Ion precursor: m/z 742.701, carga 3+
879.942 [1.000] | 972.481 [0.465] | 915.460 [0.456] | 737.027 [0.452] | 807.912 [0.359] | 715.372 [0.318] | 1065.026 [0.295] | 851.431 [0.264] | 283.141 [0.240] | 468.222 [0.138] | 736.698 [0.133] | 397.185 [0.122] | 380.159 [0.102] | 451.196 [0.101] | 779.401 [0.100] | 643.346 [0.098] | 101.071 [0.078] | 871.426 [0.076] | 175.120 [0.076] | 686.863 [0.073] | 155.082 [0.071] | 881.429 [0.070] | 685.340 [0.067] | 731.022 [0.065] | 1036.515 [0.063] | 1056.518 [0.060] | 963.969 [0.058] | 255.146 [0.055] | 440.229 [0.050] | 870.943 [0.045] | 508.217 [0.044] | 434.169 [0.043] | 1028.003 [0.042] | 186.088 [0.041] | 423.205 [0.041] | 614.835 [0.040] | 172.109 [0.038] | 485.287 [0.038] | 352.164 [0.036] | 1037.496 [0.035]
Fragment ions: y1 175.120; y4 485.287; y12^2 614.835; y13^2 643.346; y14^2 686.863; y15^2 715.372; y16^2 779.401; y17^2 807.912; y18^2 851.431; y19^2 879.942; y20^2 915.460; y21^2 972.481; y22^2 1036.515; y23^2 1065.026; b2 155.082; b3 283.141; b4 397.185; b5 468.222; y19-18^2 870.943; y19-17^2 871.426; y21-17^2 963.969; y22-17^2 1028.003; y23-17^2 1056.518; b4-17 380.159; b5-17 451.196; b6-17 508.217; a3 255.146; a5 440.229; precursor-18^3 736.698; precursor-17^3 737.027; int(GQ) 186.088; imm Q 101.071
Suggested sequence: PGQNAGSGQGSGGPGFTGRAPVNR
P(correct): 0.99
PTMs: none
Formula: C91H144N34O32
Calculated monoisotopic mass: 2225.0686 Da
Matched intensity: 93%
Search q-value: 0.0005
Source protein: Af2391 predicted (DEACI_1023, A0A8S0X3Y9)
Position in protein: 47-70
Taxon: Acididesulfobacillus acetoxydans

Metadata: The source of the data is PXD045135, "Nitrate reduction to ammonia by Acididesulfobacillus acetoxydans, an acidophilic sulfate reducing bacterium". Source organism: Acididesulfobacillus acetoxydans. Conditions of this sample: strain: DSM 29876; material: cells; medium: anoxic basal medium with glycerol and yeast extract; time: mid-exponential phase; treatment: sulfate as electron acceptor (20 mM sulfate). Enzyme: trypsin. Instrument and fragmentation method: Orbitrap Exploris 480, HCD.